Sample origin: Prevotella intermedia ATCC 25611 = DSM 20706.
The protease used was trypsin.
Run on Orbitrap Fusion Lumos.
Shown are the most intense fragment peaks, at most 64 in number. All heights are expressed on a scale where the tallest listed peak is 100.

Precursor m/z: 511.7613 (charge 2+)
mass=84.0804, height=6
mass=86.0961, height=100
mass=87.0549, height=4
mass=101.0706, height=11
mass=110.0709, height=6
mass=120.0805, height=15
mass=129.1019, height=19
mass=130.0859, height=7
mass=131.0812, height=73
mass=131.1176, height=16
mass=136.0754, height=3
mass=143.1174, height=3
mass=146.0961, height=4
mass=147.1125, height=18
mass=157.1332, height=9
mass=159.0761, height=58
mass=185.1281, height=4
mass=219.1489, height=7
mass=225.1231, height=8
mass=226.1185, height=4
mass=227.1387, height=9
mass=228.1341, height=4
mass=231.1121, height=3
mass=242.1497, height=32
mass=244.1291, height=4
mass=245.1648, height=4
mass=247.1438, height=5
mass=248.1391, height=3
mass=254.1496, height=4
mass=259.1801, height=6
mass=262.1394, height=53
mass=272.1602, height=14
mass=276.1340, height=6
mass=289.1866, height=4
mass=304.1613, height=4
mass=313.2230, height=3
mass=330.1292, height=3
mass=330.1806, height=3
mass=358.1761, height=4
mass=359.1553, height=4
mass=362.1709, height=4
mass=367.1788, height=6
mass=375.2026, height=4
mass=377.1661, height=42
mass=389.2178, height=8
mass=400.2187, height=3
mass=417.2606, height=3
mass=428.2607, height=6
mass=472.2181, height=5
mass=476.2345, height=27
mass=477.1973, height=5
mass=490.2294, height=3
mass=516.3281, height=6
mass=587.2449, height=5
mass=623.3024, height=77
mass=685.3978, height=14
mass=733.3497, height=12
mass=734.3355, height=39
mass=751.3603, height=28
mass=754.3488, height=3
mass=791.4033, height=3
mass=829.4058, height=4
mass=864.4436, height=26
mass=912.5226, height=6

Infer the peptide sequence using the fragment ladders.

A neutral mass of 1021.508 Da follows from the precursor at m/z 511.7613 with charge 2+.

The y ladder begins at 19.018 (water plus a proton) and is read from the C-terminus:
y1 147.1125: +128.0947 = K
y2 262.1394: +115.0269 = D
y3 377.1661: +115.0267 = D
y4 476.2345: +99.0684 = V
y5 623.3024: +147.0679 = F
y6 751.3603: +128.0579 = Q
y7 864.4436: +113.0833 = L/I
Remaining mass between the last y ion and MH+: 158.07 = a gap that may be A + S, or G + T (this step gives no order)

Take a proton (1.007) as the start and read the b series from the N-terminus:
b2 159.0761: +158.0688 = a gap that may be A + S, or G + T (this step gives no order)
b3 272.1602: +113.0841 = L/I
b4 400.2187: +128.0585 = Q

What the steps support is (158.0688 Da)LQFVDDK; they leave the rest open. L = Leu or Ile.

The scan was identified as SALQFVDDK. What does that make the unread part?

158.0688 Da is SA, whose residues add up to 158.069.
The whole peptide comes to 1021.508 Da, against 1021.508 measured.

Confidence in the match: 0.99
Assignments: 84.0804 -> imm. K-NH3; 86.0961 -> imm. L/I; 101.0706 -> imm. Q; 120.0805 -> imm. F; 129.1019 -> y1-H2O; 130.0859 -> y1-NH3; 131.0812 -> a2; 147.1125 -> y1; 157.1332 -> AL-CO internal; 159.0761 -> b2; 185.1281 -> AL internal; 219.1489 -> FV-CO internal; 242.1497 -> LQ internal; 244.1291 -> y2-H2O; 247.1438 -> FV internal; 248.1391 -> QF-CO internal; 254.1496 -> b3-H2O; 262.1394 -> y2; 272.1602 -> b3; 276.1340 -> QF internal; 330.1292 -> VDD internal; 359.1553 -> y3-H2O; 362.1709 -> FVD internal; 367.1788 -> y6-H2O++; 375.2026 -> QFV internal; 377.1661 -> y3; 389.2178 -> LQF internal; 400.2187 -> b4; 476.2345 -> y4; 477.1973 -> FVDD internal; 490.2294 -> QFVD internal; 623.3024 -> y5; 733.3497 -> y6-H2O; 734.3355 -> y6-NH3; 751.3603 -> y6; 864.4436 -> y7